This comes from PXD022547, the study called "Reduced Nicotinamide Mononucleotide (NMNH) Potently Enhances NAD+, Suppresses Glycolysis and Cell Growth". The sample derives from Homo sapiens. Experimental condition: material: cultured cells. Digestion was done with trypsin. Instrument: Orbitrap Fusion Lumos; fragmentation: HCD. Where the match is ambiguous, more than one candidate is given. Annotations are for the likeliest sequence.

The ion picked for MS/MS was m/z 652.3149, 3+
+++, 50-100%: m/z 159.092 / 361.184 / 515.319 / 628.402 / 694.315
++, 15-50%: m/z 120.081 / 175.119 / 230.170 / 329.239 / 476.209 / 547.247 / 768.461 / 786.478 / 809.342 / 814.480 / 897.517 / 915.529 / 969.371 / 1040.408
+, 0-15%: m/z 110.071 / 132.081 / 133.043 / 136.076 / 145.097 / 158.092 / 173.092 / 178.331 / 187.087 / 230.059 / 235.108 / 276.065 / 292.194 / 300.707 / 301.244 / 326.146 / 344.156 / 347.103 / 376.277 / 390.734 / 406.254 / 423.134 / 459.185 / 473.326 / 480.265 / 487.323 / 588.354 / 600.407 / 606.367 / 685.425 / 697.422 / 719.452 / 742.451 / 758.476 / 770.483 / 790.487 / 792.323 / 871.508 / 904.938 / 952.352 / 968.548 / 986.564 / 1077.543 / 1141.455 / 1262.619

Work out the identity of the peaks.
175.119 y1 +R | 361.184 y3 +GE | 476.209 y4 +D | 547.247 y5 +A | 694.315 y6 +F | 809.342 y7 +D | 969.371 y8 +C(cam) | 1040.408 y9 +A | 1141.455 y10 +T | 329.239 b1 +(tmt)-V | 515.319 b2 +W | 628.402 b3 +L | 814.480 b4 +W | 915.529 b5 +T | 986.564 b6 +A | 158.092 y1-NH3 | 344.156 y3-NH3 | 459.185 y4-NH3 | 792.323 y7-NH3 | 952.352 y8-NH3 | 897.517 b5-H2O | 968.548 b6-H2O | 301.244 a1 | 487.323 a2 | 600.407 a3 | 145.097 int TA-CO | 173.092 int TA | 276.065 int C(cam)D | 347.103 int AC(cam)D | 423.134 int C(cam)DF | 120.081 imm. F | 133.043 imm. C(cam) | 159.092 imm. W | 230.170 intact tag

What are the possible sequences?
(tmt)-VWLWTAC(cam)DFADGER - near certain, 99%